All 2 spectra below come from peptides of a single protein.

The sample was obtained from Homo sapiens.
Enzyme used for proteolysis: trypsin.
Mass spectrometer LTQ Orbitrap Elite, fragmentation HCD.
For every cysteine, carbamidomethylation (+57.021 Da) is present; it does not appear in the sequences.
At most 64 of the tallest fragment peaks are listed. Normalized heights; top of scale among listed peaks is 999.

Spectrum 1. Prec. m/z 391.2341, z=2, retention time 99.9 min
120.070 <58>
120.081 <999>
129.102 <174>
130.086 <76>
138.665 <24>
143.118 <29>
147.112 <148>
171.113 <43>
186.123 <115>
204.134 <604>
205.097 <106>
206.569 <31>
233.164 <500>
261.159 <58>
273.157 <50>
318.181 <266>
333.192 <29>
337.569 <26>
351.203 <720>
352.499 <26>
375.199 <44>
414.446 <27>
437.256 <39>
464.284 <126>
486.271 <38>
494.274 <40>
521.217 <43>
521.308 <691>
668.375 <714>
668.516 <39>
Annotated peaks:
ion	m/z
y1 +K	147.112
y2 +G	204.134
y3 +F	351.203
y4 +L	464.284
y5 +G	521.308
y6 +F	668.375
b2 +IF	261.159
b3 +G	318.181
y1-H2O	129.102
y1-NH3	130.086
y2-H2O	186.123
y3-H2O	333.192
a2	233.164
int GL-CO	143.118
int GL	171.113
int FG	205.097
int GLFG	375.199
immonium F	120.081
Suggested sequence: IFGLFGK [0.99]

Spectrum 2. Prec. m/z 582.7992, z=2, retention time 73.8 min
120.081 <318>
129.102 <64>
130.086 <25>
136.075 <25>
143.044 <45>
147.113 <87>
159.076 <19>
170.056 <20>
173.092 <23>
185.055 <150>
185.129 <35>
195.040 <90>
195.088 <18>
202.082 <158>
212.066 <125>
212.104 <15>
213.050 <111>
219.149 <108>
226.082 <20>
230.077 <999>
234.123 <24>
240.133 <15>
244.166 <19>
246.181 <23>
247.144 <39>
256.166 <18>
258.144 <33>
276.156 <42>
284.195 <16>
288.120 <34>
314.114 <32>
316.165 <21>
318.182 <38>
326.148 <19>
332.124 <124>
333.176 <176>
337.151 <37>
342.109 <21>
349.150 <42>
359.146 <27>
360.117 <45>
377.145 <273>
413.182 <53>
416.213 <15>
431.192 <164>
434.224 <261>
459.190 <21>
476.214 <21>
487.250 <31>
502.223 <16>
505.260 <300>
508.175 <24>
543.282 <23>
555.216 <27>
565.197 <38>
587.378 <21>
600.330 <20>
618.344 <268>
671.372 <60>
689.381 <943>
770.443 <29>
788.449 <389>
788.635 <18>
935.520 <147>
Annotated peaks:
ion	m/z
y1 +K	147.113
y2 +E	276.156
y3 +G	333.176
y4 +T	434.224
y5 +A	505.260
y6 +L	618.344
y7 +A	689.381
y8 +V	788.449
y9 +F	935.520
b2 +DN	230.077
b3 +F	377.145
b4 +V	476.214
y1-H2O	129.102
y1-NH3	130.086
y2-H2O	258.144
y4-H2O	416.213
y5-H2O	487.250
y6-H2O	600.330
y7-H2O	671.372
y8-H2O	770.443
b2-H2O	212.066
b2-NH3	213.050
b3-NH3	360.117
b4-NH3	459.190
a2	202.082
a3	349.150
int TG	159.076
int AT	173.092
int AL	185.129
int FV-CO	219.149
int FV	247.144
int ALA	256.166
int VAL	284.195
int TGE	288.120
int FVA	318.182
immonium F	120.081
Suggested sequence: DNFVALATGEK [0.99]

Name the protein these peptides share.
Peptidyl-prolyl cis-trans isomerase B (PPIB, P23284).

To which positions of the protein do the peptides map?
IFGLFGK (61-67), DNFVALATGEK (74-84).

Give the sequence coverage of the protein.
Out of 216 residues, 18; that is 8%.